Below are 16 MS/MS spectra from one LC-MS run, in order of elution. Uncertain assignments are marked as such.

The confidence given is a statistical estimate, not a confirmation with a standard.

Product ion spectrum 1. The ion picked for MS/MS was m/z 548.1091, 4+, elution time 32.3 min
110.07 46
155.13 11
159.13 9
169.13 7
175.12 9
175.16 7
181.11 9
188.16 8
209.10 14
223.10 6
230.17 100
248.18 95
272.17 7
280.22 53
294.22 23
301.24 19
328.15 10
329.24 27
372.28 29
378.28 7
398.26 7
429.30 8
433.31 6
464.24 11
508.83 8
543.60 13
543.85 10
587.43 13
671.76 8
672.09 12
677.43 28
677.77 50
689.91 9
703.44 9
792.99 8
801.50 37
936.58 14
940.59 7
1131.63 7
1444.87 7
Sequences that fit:
#1 [TMT6plex]-K[TMT6plex]PVSAFNK[TMT6plex]K[TMT6plex]PR as its M+1 isotope - moderate, 70%
#2 other - very weak, 30%
Fragment matches: y1 (175.12) | cleaved tag (230.17) | y2 (272.17) | b1++ (294.22) | precursor-NH3++++ (543.60) | precursor-NH3++++ 13C (543.85) | b1 (587.43) | y8++ (703.44) | y10-NH3++ (792.99) | y10++ (801.50)

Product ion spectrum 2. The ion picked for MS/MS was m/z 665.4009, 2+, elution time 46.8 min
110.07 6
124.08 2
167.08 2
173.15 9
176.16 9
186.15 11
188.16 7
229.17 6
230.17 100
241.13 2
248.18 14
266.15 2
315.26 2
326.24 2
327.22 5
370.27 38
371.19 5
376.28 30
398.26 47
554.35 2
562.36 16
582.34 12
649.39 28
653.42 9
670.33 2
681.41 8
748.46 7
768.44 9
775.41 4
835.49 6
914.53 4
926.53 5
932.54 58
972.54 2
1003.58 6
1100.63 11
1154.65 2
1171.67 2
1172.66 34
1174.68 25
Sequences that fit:
#1 [TMT6plex]-PAPSVSWK[TMT6plex] - very strong, 99%
Formula: C57[13C]8H102N12[15N]2O15
Precursor mass error: +1.1 ppm
Matched intensity: 71%
Cleavages seen: 7 of 7
From protein: Titin (Ttn, A2ASS6)
Fragment matches: cleaved tag (230.17) | b1 (327.22) | a2 (370.27) | internal PSVS (371.19) | y1 (376.28) | b2 (398.26) | a4 (554.35) | y2 (562.36) | b4 (582.34) | y3 (649.39) | a5 (653.42) | b5 (681.41) | y4 (748.46) | b6 (768.44) | y5 (835.49) | y6-H2O (914.53) | y6 (932.54) | y7 (1003.58)

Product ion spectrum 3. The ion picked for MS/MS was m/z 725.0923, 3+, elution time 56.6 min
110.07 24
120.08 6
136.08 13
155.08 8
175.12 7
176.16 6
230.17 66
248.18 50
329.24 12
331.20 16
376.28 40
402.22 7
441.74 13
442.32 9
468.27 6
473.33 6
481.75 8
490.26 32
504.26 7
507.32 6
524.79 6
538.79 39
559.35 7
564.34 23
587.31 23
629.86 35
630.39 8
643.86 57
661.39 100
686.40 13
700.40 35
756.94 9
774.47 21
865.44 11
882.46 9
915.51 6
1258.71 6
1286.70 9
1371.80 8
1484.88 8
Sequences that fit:
#1 [TMT6plex]-GDRGPP[Oxidation]GPPPLILPGMK[TMT6plex] - moderate, 70%
#2 other - very weak, 30%
Fragment matches: internal GP (155.08) | cleaved tag (230.17) | y4++ (331.20) | y1 (376.28) | b2 (402.22) | b7++ (441.74) | b8-NH3++ (481.75) | b8++ (490.26) | y2 (507.32) | b9++ (538.79) | y3 (564.34) | b10++ (587.31) | b11++ (643.86) | y4 (661.39) | b12++ (700.40) | b13++ (756.94) | y5 (774.47) | b7-NH3 (865.44) | b7 (882.46) | a11 (1258.71) | b11 (1286.70)

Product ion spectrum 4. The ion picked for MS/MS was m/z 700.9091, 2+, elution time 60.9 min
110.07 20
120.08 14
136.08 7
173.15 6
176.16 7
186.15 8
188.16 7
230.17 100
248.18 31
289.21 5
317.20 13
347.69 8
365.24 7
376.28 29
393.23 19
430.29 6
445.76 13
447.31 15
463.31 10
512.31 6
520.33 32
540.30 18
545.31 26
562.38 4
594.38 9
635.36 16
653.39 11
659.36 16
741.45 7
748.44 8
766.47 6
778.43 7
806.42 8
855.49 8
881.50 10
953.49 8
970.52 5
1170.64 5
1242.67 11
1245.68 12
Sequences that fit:
#1 [TMT6plex]-YFILN[Deamidated]GSK[TMT6plex] - very strong, 98%
Formula: C61[13C]8H107N11[15N]2O17
Precursor mass error: -5.7 ppm
Matched intensity: 52%
Cleavages seen: 7 of 7
From protein: Complex I assembly factor ACAD9, mitochondrial (Acad9, Q8JZN5)
Fragment matches: F immonium (120.08) | Y immonium (136.08) | cleaved tag (230.17) | a1 (365.24) | y1 (376.28) | b1 (393.23) | y2 (463.31) | a2 (512.31) | y3 (520.33) | b2 (540.30) | y4 (635.36) | b3 (653.39) | y5 (748.44) | b4 (766.47) | b5 (881.50)

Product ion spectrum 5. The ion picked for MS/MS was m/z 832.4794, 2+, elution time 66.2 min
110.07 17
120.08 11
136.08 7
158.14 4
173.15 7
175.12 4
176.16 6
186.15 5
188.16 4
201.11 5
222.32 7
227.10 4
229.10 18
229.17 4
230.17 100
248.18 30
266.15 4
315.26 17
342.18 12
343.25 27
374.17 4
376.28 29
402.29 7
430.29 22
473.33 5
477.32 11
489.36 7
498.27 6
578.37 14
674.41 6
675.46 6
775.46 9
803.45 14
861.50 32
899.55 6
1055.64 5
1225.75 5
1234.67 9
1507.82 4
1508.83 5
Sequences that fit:
#1 [TMT6plex]-LSPFEPWTTK[TMT6plex] - very strong, 99%
Formula: C74[13C]8H124N14[15N]2O20
Precursor mass error: +3.3 ppm
Matched intensity: 63%
Cleavages seen: 7 of 9
From protein: NADH dehydrogenase [ubiquinone] 1 alpha subcomplex subunit 9, mitochondrial (Ndufa9, Q9DC69)
Fragment matches: F immonium (120.08) | internal EP (227.10) | cleaved tag (230.17) | a1 (315.26) | b1 (343.25) | internal PFE (374.17) | y1 (376.28) | a2 (402.29) | b2 (430.29) | y2 (477.32) | y3 (578.37) | b4 (674.41) | a5 (775.46) | b5 (803.45) | y5 (861.50) | y8 (1234.67)

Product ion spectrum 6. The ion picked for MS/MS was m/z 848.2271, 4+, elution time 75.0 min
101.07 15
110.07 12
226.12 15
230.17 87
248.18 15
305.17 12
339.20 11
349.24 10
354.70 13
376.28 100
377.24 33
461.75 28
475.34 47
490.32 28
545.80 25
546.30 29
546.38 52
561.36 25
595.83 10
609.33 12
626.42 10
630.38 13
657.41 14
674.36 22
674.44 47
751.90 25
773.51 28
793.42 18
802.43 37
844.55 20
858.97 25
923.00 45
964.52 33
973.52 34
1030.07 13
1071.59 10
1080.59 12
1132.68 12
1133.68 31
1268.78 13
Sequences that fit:
#1 [TMT6plex]-SLEDALNRTSSVTLQTITAQNAAVQAVK[TMT6plex] as its M+2 isotope - strong, 95%
Formula: C139[13C]8H253N39[15N]2O49
Matched intensity: 66%
Cleavages seen: 14 of 27
From protein: MICOS complex subunit Mic60 (Immt, Q8CAQ8)
Fragment matches: Q immonium (101.07) | cleaved tag (230.17) | y1 (376.28) | y2 (475.34) | y3 (546.38) | y4-NH3 (657.41) | b4 (674.36) | y4 (674.44) | b12++ (751.90) | y5 (773.51) | b13-H2O++ (793.42) | b13++ (802.43) | y6 (844.55) | b14++ (858.97) | b15++ (923.00) | b16-H2O++ (964.52) | b16++ (973.52) | b17++ (1030.07) | b18-H2O++ (1071.59) | b18++ (1080.59)

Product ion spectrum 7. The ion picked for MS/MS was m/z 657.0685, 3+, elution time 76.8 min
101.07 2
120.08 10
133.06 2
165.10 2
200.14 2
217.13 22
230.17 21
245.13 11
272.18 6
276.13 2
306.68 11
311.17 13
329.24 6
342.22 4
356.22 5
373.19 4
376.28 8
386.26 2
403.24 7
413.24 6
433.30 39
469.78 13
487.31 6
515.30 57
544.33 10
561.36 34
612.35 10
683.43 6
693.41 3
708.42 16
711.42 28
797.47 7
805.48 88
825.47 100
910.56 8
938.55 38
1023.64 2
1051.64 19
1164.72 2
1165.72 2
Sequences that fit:
#1 [TMT6plex]-VGEPVNLLIPFQGK[TMT6plex] - very strong, 99%
Formula: C87[13C]8H155N19[15N]2O23
Precursor mass error: +1.2 ppm
Matched intensity: 92%
Cleavages seen: 13 of 13
From protein: Myosin-binding protein C, cardiac-type (Mybpc3, O70468)
Fragment matches: Q immonium (101.07) | F immonium (120.08) | internal PF-CO (217.13) | cleaved tag (230.17) | internal PF (245.13) | internal FQ (276.13) | internal PVN (311.17) | b1 (329.24) | internal PFQ (373.19) | y1 (376.28) | b2 (386.26) | y5++ (403.24) | y2 (433.30) | a3 (487.31) | b3 (515.30) | y3-NH3 (544.33) | y3 (561.36) | b4 (612.35) | a5 (683.43) | b5-H2O (693.41) | y4 (708.42) | b5 (711.42) | a6 (797.47) | y5 (805.48) | b6 (825.47) | a7 (910.56) | b7 (938.55) | a8 (1023.64) | b8 (1051.64) | b9 (1164.72) | b9 13C (1165.72)

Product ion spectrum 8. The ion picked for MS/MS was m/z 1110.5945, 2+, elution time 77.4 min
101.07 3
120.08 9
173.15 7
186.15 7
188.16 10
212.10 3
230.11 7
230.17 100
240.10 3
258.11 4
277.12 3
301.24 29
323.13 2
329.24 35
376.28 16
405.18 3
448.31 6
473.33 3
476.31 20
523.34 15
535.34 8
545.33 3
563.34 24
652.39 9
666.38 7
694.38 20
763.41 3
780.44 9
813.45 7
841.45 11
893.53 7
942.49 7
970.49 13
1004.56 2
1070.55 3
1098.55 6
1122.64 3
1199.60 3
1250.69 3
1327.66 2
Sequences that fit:
#1 [TMT6plex]-VFSMFEQTQIQEFK[TMT6plex] - very strong, 99%
Formula: C97[13C]8H160N20[15N]2O28S
Precursor mass error: +1.9 ppm
Matched intensity: 93%
Cleavages seen: 13 of 13
Fragment matches: Q immonium (101.07) | F immonium (120.08) | internal QT-H2O (212.10) | internal QT (230.11) | cleaved tag (230.17) | internal EQ-H2O (240.10) | internal EQ (258.11) | internal FE (277.12) | a1 (301.24) | b1 (329.24) | y1 (376.28) | internal FEQ (405.18) | a2 (448.31) | b2 (476.31) | y2 (523.34) | a3 (535.34) | b3-H2O (545.33) | b3 (563.34) | y3 (652.39) | a4 (666.38) | b4 (694.38) | y4-NH3 (763.41) | y4 (780.44) | a5 (813.45) | b5 (841.45) | y5 (893.53) | a6 (942.49) | b6 (970.49) | y6-NH3 (1004.56) | a7 (1070.55) | b7 (1098.55) | y7 (1122.64) | b8 (1199.60) | y8 (1250.69) | b9 (1327.66)

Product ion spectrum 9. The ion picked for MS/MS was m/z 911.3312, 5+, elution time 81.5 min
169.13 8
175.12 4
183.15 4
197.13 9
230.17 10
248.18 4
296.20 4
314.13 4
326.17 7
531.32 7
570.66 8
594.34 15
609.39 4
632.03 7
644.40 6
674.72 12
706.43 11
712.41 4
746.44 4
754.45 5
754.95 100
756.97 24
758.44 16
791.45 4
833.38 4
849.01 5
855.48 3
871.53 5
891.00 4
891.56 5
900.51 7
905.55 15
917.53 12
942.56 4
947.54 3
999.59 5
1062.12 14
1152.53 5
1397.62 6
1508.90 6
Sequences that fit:
#1 [TMT6plex]-VMAINLAGVGK[TMT6plex]PSLPSEPVVALDPIDPPGK[TMT6plex]PEVISVTR as its M+2 isotope - strong, 90%
Formula: C198[13C]12H352N47[15N]3O58S
Matched intensity: 76%
Cleavages seen: 15 of 37
From protein: Titin (Ttn, A2ASS6)
Fragment matches: internal PV-CO (169.13) | y1 (175.12) | internal PV (197.13) | cleaved tag (230.17) | internal PVV (296.20) | internal PSE (314.13) | internal EPV (326.17) | b3 (531.32) | internal PPGK[TMT6plex] (609.39) | b4 (644.40) | y11++ (706.43) | y12-NH3++ (746.44) | y12++ (754.95) | b11++ (756.97) | b5 (758.44) | b13++ (849.01) | b6 (871.53) | y8 (900.51) | b14++ (905.55) | y15++ (917.53) | b7 (942.56) | b8 (999.59) | b17++ (1062.12) | y12 (1508.90)

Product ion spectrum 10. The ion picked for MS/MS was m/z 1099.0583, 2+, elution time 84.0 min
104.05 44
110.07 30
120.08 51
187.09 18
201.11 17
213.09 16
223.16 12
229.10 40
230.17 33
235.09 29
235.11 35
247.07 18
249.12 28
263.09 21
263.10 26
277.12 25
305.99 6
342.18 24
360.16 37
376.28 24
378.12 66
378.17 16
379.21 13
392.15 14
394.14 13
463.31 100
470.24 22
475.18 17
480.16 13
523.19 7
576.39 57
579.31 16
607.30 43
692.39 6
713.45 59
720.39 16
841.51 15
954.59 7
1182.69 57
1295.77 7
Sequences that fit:
#1 MMDFETFLPMLQHISK[TMT6plex] - very strong, 99%
Formula: C97[13C]4H158N21[15N]O26S3
Precursor mass error: +1.6 ppm
Matched intensity: 90%
Cleavages seen: 10 of 15
From protein: Myosin light chain 3 (Myl3, P09542)
Fragment matches: M immonium (104.05) | H immonium (110.07) | F immonium (120.08) | internal PM-CO (201.11) | internal PM (229.10) | cleaved tag (230.17) | a2 (235.09) | internal DF-CO (235.11) | internal MD (247.07) | internal TF (249.12) | b2 (263.09) | internal DF (263.10) | internal FE (277.12) | internal LPM (342.18) | internal FET-H2O (360.16) | y1 (376.28) | b3 (378.12) | internal FET (378.17) | internal LQH (379.21) | internal DFE (392.15) | internal MDF (394.14) | y2 (463.31) | internal PMLQ (470.24) | internal MDFE (523.19) | y3 (576.39) | internal PMLQH (607.30) | y4 (713.45) | internal PMLQHI (720.39) | y5 (841.51) | y6 (954.59) | y8 (1182.69) | y9 (1295.77)

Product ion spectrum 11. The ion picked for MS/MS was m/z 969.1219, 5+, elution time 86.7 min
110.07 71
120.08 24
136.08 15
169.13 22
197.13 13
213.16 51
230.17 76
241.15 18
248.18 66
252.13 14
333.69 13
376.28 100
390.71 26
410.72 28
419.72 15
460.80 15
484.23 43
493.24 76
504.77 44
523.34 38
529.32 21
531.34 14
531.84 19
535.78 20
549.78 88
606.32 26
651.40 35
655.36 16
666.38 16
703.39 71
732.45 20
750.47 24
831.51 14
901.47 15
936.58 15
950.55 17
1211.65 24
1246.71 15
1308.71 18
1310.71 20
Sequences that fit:
#1 [TMT6plex]-HQQQSM[Oxidation]LLVPMDSPGITVIRPLSVFGLEDPPGGFAEVQFK[TMT6plex] as its M+2 isotope - strong, 90%
Formula: C214[13C]8H350N52[15N]2O62S2
Matched intensity: 71%
Cleavages seen: 12 of 39
From protein: Acyl-Coenzyme A dehydrogenase family, member 12 (Acad12, D3Z7X0)
Fragment matches: H immonium (110.07) | F immonium (120.08) | internal VP-CO (169.13) | internal VP (197.13) | internal LV (213.16) | cleaved tag (230.17) | internal PPG (252.13) | y1 (376.28) | b5-H2O++ (410.72) | b5++ (419.72) | b6-H2O++ (484.23) | b6++ (493.24) | y2 (523.34) | b7++ (549.78) | b8++ (606.32) | y3 (651.40) | y11++ (703.39) | y4 (750.47) | y15-H2O++ (901.47) | y6 (950.55) | b9-CH4SO (1246.71) | y10 (1308.71) | b9 (1310.71)

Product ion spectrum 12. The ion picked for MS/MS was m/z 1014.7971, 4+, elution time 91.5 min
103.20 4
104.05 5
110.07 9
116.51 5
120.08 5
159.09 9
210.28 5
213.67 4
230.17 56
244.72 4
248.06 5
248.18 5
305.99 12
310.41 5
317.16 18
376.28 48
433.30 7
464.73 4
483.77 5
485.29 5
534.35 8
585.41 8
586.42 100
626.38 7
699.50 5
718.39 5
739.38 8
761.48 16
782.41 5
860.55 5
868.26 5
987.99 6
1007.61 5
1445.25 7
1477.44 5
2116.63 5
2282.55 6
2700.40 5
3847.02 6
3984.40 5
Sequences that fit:
#1 [TMT6plex]-ASMVPSTYHSVSPPGYTILDVDANAMLFVGGLTGK[TMT6plex] as its M+2 isotope - weak, 55%
#2 [TMT6plex]-ASMVPSTYHSVSPPGYTILDVDAN[Deamidated]AMLFVGGLTGK[TMT6plex] as its M+1 isotope - very weak, 5%
#3 other - weak, 40%
Fragment matches under the best match: M immonium (104.05) | H immonium (110.07) | F immonium (120.08) | cleaved tag (230.17) | y1 (376.28) | y2 (433.30) | y3 (534.35) | y10++ (626.38) | y6 (761.48) | y7 (860.55) | y8 (1007.61)

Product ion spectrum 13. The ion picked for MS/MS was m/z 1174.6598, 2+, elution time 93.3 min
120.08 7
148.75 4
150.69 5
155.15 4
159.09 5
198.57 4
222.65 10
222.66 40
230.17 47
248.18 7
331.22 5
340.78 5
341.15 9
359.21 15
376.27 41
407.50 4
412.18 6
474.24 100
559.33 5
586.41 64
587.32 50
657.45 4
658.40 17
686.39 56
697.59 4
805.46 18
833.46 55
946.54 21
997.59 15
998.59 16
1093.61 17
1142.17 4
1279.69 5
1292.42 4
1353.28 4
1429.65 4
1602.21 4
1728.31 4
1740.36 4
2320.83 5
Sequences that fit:
#1 [TMT6plex]-EDLVFIFWAPENAPLK[TMT6plex] as its M+1 isotope - very strong, 99%
Formula: C108[13C]8H173N21[15N]2O28
Matched intensity: 83%
Cleavages seen: 12 of 15
From protein: Cofilin-1 (Cfl1, P18760)
Fragment matches: F immonium (120.08) | W immonium (159.09) | cleaved tag (230.17) | a1 (331.22) | internal PEN (341.15) | b1 (359.21) | y1 (376.27) | internal APEN (412.18) | b2 (474.24) | a3 (559.33) | y3 (586.41) | b3 (587.32) | y4 (657.45) | a4 (658.40) | b4 (686.39) | a5 (805.46) | b5 (833.46) | b6 (946.54) | y7 (997.59) | y7 13C (998.59) | b7 (1093.61) | b8 (1279.69)

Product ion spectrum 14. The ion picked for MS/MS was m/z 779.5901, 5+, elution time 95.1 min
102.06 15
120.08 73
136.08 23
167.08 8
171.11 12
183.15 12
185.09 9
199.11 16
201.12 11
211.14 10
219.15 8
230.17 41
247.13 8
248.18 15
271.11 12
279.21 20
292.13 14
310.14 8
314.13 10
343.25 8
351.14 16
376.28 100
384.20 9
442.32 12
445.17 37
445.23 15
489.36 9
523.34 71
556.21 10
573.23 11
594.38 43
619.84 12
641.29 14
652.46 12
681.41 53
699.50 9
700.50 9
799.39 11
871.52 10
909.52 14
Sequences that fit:
#1 VSAENAAGVSDPSEILGPLTADDAFVEPTMDLSAFK[TMT6plex] - weak, 60%
#2 other - weak, 40%
Fragment matches: E immonium (102.06) | F immonium (120.08) | internal PS-H2O (167.08) | internal LG (171.11) | internal PL-CO (183.15) | internal PS (185.09) | internal PT (199.11) | internal LS (201.12) | internal PL (211.14) | cleaved tag (230.17) | internal PSE (314.13) | y1 (376.28) | internal PTMD (445.17) | y2 (523.34) | y3 (594.38) | y9++ (619.84) | y4 (681.41) | b9 (799.39) | y6 (909.52)

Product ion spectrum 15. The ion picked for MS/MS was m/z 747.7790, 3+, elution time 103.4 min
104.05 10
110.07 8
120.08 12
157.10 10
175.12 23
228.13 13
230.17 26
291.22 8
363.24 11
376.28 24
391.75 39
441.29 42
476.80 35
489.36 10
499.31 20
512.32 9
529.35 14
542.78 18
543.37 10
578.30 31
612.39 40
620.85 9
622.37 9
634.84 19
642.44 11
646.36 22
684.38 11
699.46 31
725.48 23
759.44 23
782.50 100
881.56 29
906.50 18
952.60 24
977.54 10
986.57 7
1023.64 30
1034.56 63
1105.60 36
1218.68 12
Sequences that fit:
#1 [TMT6plex]-PTAIIGVAAIAGAFTEQILR - very strong, 99%
Formula: C100[13C]4H174N25[15N]O28
Precursor mass error: +2.5 ppm
Matched intensity: 60%
Cleavages seen: 14 of 19
From protein: NADP-dependent malic enzyme, mitochondrial (Me3, Q8BMF3)
Fragment matches: F immonium (120.08) | internal GV (157.10) | y1 (175.12) | internal GVA (228.13) | cleaved tag (230.17) | b3 (499.31) | y4-NH3 (512.32) | y4 (529.35) | b4 (612.39) | b5 (725.48) | y6 (759.44) | b6 (782.50) | b7 (881.56) | y7 (906.50) | b8 (952.60) | y8 (977.54) | b9 (1023.64) | y9 (1034.56) | y10 (1105.60) | y11 (1218.68)

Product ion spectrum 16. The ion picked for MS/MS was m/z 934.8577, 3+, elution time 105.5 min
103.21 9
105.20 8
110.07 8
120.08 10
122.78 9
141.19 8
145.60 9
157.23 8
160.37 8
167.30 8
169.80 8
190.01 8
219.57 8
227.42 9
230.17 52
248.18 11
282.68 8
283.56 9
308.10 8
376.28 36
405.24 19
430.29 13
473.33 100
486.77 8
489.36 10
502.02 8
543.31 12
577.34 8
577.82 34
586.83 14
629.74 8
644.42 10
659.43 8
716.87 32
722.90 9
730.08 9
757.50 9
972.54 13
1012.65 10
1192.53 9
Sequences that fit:
#1 [TMT6plex]-MNRIIDLIPDGYPQISC[Carbamidomethyl]LPK[TMT6plex] as its M+1 isotope - weak, 60%
#2 other - weak, 40%
Fragment matches: y1 (376.28) | y2 (473.33) | b6++ (486.77) | b7++ (543.31) | y8-NH3++ (577.82) | b6 (972.54)

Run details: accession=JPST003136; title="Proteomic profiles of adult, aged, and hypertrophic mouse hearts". Sample organism: Mus musculus. The sample: strain: C57BL/6J; material: heart left ventricle. The protein sample was treated with trypsin for digestion. Instrument: Q Exactive, HCD.